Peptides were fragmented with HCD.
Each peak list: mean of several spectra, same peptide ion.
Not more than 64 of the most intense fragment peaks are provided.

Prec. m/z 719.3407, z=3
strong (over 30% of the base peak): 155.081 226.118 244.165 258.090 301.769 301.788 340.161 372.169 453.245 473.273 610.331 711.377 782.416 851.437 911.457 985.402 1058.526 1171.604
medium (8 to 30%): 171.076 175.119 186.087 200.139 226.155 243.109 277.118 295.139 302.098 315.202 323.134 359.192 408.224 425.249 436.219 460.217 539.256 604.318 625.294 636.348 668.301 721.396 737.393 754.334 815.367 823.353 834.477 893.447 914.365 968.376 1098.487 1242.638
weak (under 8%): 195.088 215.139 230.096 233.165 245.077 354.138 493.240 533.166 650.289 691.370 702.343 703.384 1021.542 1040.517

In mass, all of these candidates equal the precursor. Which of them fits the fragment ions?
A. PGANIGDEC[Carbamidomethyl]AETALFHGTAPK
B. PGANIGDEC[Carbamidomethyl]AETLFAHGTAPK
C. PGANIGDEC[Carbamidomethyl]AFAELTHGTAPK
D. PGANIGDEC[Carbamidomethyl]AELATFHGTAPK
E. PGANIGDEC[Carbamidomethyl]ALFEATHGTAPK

E
Matches (b and y ions) = 14 for A, 14 for B, 15 for C, 14 for D and 19 for E.

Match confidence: 0.99
Annotation: 1058.526 -> y10, 244.165 -> y2, 911.457 -> y9, 340.161 -> b4, 782.416 -> y8, 453.245 -> b5, 985.402 -> b10, 155.081 -> b2, 473.273 -> y5, 226.118 -> b3, 711.377 -> y7, 1171.604 -> y11, 610.331 -> y6, 625.294 -> b7, 425.249 -> a5, 1098.487 -> b11, 436.219 -> b5-NH3, 968.376 -> b10-NH3, 226.155 -> y2-H2O, 323.134 -> b4-NH3, 277.118 -> internal-FE, 315.202 -> y3, 815.367 -> y15-NH3++, 754.334 -> b8, 1242.638 -> y12, 893.447 -> y9-H2O, 186.087 -> internal-AN, 302.098 -> internal-GDE, 243.109 -> internal-GAN, 914.365 -> b9, 1040.517 -> y10-H2O, 493.240 -> b6-NH3, 245.077 -> internal-DE, 195.088 -> internal-HG